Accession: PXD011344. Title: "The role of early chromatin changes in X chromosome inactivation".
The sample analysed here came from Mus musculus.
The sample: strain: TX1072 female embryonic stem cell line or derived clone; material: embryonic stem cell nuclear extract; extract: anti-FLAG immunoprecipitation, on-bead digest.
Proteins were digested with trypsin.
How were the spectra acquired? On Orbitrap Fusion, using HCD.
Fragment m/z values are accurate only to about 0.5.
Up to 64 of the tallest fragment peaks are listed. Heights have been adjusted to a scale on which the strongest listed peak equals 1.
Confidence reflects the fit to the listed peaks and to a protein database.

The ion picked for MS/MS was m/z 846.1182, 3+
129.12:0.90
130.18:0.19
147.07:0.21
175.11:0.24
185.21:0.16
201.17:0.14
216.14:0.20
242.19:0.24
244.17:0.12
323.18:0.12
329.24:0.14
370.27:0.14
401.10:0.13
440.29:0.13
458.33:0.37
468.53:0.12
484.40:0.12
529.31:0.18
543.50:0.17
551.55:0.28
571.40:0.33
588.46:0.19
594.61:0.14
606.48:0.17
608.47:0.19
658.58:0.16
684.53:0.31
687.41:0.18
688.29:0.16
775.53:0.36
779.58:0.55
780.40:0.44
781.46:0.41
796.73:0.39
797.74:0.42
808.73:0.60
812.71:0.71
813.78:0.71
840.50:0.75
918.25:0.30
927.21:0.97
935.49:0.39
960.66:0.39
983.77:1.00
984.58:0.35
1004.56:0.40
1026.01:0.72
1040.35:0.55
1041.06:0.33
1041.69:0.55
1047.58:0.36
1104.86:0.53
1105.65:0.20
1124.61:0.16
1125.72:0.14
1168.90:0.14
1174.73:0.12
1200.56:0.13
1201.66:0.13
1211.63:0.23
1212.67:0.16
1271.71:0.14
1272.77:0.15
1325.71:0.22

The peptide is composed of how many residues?
Length: 23 residues.

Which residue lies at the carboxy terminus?
Arginine [R].

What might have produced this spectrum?
ISKEILTQGQLNSTSGVNKESFR (high, 99%)

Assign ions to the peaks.
m/z 175.11: y_1
m/z 201.17: b_2
m/z 329.24: b_3
m/z 440.29: b_4-H2O or y_7²⁺
m/z 458.33: b_4
m/z 571.40: b_5
m/z 606.48: y_11²⁺ or b_11²⁺
m/z 684.53: b_6
m/z 779.58: y_21³⁺
m/z 808.73: y_22³⁺
m/z 812.71: y_15²⁺
m/z 840.50: parent-H2O³⁺
m/z 927.21: y_17²⁺
m/z 983.77: y_18²⁺
m/z 1040.35: y_19²⁺
m/z 1104.86: y_20²⁺
m/z 1124.61: y_10
m/z 1125.72: y_10 13C
m/z 1168.90: y_21²⁺
m/z 1211.63: y_11 or b_11
m/z 1325.71: y_12 or b_12